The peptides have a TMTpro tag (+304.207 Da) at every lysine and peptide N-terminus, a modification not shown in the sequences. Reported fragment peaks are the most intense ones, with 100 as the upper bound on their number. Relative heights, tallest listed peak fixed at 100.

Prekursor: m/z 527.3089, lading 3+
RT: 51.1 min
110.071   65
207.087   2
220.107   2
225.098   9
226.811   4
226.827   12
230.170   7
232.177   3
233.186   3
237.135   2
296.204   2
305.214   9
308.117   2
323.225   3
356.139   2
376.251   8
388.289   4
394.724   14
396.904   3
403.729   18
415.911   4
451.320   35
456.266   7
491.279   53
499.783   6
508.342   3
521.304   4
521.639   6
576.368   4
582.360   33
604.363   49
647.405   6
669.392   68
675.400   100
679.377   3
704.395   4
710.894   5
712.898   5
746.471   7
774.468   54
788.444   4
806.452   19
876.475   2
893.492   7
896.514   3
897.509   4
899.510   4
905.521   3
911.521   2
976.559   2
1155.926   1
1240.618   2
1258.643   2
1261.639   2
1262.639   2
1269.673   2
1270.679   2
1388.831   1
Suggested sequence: ADIAVHSMK, secure, 99%
Chemical formula: C57[13C]14H120N14[15N]4O19S | Calculated mass: 1578.9049 Da | Error: -0.0 ppm | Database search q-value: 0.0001 | Observed mass: 1578.905 Da | Order not shown by the fragments: none
Annotation: y1 +K 451.320, y2 +M 582.360, y3 +S 669.392, y4 +H 806.452, y4++ 403.729, y5 +V 905.521, y6 +A 976.559, b1 +A 376.251, b2 +D 491.279, b3 +I 604.363, b4 +A 675.400, b5 +V 774.468, b6 +H 911.521, b6++ 456.266, b7++ +S 499.783, y4-H2O 788.444, y4-H2O++ 394.724, a3 576.368, a4 647.405, a5 746.471, prec-H2O+++ 521.304, int HS-H2O 207.087, int HS 225.098, int VH 237.135, int HSM 356.139, Imm-H 110.071, intact tag 305.214, prec-H2O+++ 13C 521.639

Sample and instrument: Protein cleavage by trypsin. Data acquired on Orbitrap Fusion Lumos.